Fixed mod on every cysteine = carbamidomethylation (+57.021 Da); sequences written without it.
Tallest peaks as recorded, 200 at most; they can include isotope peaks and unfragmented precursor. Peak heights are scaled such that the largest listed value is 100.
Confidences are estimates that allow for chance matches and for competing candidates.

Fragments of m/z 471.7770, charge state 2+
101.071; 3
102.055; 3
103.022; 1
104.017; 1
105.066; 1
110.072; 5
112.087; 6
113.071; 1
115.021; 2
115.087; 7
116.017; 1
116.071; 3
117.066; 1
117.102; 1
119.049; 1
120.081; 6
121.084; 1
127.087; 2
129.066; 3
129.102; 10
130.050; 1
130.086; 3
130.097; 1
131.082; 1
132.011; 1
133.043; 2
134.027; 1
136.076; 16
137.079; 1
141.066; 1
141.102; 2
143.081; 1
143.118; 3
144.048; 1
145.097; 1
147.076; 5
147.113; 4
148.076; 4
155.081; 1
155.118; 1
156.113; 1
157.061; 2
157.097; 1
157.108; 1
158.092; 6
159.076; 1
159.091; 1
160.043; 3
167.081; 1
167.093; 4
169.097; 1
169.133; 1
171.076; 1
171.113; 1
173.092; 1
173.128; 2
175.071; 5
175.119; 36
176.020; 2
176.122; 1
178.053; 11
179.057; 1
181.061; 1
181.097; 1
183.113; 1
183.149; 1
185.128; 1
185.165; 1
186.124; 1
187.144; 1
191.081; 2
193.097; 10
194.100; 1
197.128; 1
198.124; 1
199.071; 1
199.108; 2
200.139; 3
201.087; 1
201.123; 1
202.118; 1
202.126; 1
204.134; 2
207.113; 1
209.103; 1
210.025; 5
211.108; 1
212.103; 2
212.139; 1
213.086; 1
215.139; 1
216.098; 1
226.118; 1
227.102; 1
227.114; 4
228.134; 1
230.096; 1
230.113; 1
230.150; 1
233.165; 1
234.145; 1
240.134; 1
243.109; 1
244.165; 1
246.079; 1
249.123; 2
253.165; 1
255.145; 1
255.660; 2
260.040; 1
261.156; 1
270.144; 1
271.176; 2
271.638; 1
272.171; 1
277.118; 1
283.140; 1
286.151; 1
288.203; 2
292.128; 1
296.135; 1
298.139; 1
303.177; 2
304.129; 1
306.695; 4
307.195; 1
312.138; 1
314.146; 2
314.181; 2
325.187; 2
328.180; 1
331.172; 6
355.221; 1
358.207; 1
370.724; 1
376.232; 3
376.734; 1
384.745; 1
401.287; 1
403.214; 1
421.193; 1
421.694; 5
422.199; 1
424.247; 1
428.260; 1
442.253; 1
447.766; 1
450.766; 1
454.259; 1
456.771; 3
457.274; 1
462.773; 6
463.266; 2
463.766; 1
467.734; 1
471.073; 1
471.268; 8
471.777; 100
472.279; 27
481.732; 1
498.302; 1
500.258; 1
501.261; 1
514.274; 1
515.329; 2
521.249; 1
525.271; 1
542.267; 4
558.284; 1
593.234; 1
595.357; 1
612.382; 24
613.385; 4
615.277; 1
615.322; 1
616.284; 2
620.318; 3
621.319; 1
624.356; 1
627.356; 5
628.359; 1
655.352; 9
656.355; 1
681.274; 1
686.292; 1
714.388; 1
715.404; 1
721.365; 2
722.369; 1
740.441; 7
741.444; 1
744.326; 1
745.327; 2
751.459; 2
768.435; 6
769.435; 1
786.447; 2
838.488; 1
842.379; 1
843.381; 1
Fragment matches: 175.119 = y1, 288.203 = y2, 401.287 = y3, 515.329 = y4, 612.382 = y5, 306.695 = y5^2, 384.745 = y6^2, 428.260 = y7^2, 175.071 = b2, 331.172 = b3, 542.267 = b5, 271.638 = b5^2, 655.352 = b6, 328.180 = b6^2, 768.435 = b7, 157.108 = y1-H2O, 158.092 = y1-NH3, 271.176 = y2-NH3, 498.302 = y4-NH3, 595.357 = y5-NH3, 751.459 = y6-NH3, 376.232 = y6-NH3^2, 838.488 = y7-NH3, 157.061 = b2-H2O, 314.146 = b3-NH3, 147.076 = a2, 303.177 = a3, 514.274 = a5, 627.356 = a6, 740.441 = a7, 462.773 = p-H2O^2, 463.266 = p-NH3^2, 471.777 = p^2, 325.187 = internal PNL, 112.087 = immonium R-NH3, 176.122 = y1 isotope, 307.195 = y5^2 isotope, 376.734 = y6-NH3^2 isotope, 463.766 = p-NH3^2 isotope, 472.279 = p^2 isotope, 613.385 = y5 isotope, 628.359 = a6 isotope, 656.355 = b6 isotope, 741.444 = a7 isotope, 769.435 = b7 isotope
Possible identities: {"SSRPNLLR": 0.99}
Modified residues: none
Molecular formula: C39H71N15O12
Precursor error: -1.3 ppm
Explained intensity: 54%
Bond coverage: 7 of 7
Measured neutral mass: 941.539 Da
Stretches of unproven order: none

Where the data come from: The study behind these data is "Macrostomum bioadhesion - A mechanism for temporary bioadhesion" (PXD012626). The analysed material came from Macrostomum lignano. Proteins were subjected to digestion with trypsin. Spectra from Q Exactive, fragmentation method HCD.